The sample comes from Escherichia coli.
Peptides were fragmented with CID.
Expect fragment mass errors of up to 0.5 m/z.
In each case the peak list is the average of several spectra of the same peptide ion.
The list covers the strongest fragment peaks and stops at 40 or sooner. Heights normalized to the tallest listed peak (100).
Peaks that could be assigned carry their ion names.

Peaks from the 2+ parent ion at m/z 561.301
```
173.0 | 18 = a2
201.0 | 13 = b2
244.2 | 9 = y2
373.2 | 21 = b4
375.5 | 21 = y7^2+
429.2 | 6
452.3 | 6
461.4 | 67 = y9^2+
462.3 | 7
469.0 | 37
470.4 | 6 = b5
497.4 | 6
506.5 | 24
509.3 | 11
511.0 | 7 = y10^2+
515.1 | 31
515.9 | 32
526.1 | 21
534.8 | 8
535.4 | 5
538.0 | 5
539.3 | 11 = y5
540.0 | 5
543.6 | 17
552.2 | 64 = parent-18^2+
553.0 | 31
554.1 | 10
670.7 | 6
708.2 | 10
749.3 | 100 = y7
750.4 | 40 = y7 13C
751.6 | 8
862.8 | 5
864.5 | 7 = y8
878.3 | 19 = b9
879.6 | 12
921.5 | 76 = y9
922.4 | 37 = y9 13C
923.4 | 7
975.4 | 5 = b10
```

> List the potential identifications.
TVGDPLTGHPK (confidence 99%)

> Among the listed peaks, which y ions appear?
y2, y5, y7, y8, y9 and y10.

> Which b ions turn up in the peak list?
b2, b4, b5, b9 and b10.